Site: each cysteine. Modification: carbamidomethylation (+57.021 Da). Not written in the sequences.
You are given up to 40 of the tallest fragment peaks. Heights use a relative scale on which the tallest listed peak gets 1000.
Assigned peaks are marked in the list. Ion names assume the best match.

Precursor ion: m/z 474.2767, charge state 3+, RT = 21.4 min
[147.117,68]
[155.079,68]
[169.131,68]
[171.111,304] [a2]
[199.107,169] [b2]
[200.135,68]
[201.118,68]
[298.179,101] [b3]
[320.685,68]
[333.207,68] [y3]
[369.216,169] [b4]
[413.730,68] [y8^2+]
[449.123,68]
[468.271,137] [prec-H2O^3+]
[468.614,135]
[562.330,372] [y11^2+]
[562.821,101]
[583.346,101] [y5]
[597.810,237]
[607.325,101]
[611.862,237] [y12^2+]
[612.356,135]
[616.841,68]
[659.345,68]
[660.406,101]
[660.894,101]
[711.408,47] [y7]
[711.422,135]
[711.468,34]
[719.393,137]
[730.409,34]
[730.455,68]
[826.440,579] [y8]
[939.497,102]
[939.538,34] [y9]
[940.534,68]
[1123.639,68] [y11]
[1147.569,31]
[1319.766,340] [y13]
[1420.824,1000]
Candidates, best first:
1) TPVAILDAGHLSVK	99%
Molecular formula: C64H109N17O19 | Calculated mass: 1419.8086 Da | Mass error: -0.2 ppm | Neutral mass: 1419.808 Da | Stretches of unproven order: A8-G9, H10-L11, S12-K14

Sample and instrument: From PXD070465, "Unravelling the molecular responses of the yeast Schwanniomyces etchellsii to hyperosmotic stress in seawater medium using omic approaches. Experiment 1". Experimental condition: organism: Schwanniomyces etchellsii; strain: CECT 11406; material: yeast cells. Proteins were cut into peptides with trypsin. Data were collected on TripleTOF 6600+.